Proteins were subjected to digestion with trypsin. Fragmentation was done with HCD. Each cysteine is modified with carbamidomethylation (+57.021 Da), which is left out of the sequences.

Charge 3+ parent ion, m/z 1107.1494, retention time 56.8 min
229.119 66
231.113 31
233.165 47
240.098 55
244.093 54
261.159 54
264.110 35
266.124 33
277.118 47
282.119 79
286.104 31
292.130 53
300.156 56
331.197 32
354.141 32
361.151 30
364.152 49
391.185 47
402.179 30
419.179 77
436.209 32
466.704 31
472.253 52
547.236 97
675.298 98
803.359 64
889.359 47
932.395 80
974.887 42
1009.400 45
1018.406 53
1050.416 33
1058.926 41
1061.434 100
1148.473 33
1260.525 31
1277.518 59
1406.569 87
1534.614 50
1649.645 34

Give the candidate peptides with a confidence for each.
{"SGHHQQQEESEEQNEGNSVLSGFSSEFLAQ": "99%"}

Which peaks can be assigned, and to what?
233.165 int FL-CO
244.093 int NE
261.159 int FL
264.110 b3-H2O+
266.124 int HQ
277.118 int EF
282.119 b3+
292.130 int SGF
331.197 y3+
364.152 int SEF
391.185 a4+
402.179 b7++
419.179 b4+
466.704 b8++
547.236 b5+
675.298 b6+
803.359 b7+
889.359 b15++
932.395 b8+
974.887 b17++
1009.400 b18-H2O++
1018.406 b18++
1058.926 b19-H2O++
1061.434 b9+
1148.473 b10+
1277.518 b11+
1406.569 b12+
1534.614 b13+

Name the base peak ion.
Ion: b9+. m/z: 1061.434. Corresponds to the first 9 residues (SGHHQQQEE), charge 1+.

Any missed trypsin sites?
Zero.

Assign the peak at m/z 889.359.
The m/z 889.359 peak is b15++, meaning the first 15 residues (SGHHQQQEESEEQNE), charge 2+.

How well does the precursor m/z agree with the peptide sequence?
Since the calculated m/z is 1107.1505, the error works out to -1.0 ppm.